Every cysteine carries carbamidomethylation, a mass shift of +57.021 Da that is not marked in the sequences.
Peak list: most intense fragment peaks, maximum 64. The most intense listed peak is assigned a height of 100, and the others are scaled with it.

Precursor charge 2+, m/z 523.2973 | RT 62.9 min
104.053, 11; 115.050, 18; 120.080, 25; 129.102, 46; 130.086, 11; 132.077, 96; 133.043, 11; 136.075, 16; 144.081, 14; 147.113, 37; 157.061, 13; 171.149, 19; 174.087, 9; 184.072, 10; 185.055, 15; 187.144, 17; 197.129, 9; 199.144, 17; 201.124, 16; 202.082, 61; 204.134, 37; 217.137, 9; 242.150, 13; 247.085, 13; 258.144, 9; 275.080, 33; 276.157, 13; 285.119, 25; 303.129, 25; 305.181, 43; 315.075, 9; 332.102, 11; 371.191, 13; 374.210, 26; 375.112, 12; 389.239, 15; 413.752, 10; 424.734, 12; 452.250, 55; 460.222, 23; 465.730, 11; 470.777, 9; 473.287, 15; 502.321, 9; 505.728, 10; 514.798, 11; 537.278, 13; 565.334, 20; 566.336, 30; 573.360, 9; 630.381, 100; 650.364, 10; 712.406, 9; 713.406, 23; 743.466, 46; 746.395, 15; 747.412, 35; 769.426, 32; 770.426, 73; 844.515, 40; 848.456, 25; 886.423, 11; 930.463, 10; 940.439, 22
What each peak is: 129.102 = y1-H2O, 130.086 = y1-NH3, 147.113 = y1, 174.087 = a2, 184.072 = b2-H2O, 185.055 = b2-NH3, 202.082 = b2, 242.150 = internal LGA, 258.144 = y2-H2O, 276.157 = y2, 285.119 = b3-H2O, 303.129 = b3, 389.239 = y3, 413.752 = y8-H2O++, 470.777 = y9-H2O++, 502.321 = y4, 573.360 = y5, 630.381 = y6, 743.466 = y7, 844.515 = y8
Interpretation: SNTLGALLEK
Estimated confidence: 99%
Other possibilities: none
Formula: C45H80N12O16; Theoretical neutral mass: 1044.5815 Da; Precursor error: -1.4 ppm; Share of listed intensity explained: 35%; Precursor neutral mass: 1044.580 Da; Stretches of unproven order: S1-N2
Probable co-eluting peptide: NCGFIFTGK (2+, m/z 522.25): 204.134 = y2, 275.080 = b2, 305.181 = y3, 332.102 = b3, 452.250 = y4, 565.334 = y5, 712.406 = y6, 769.426 = y7

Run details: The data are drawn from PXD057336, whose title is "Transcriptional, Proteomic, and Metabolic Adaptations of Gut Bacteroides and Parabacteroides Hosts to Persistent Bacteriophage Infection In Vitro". Digested with trypsin. Instrument: Orbitrap Exploris 480; fragmentation: HCD.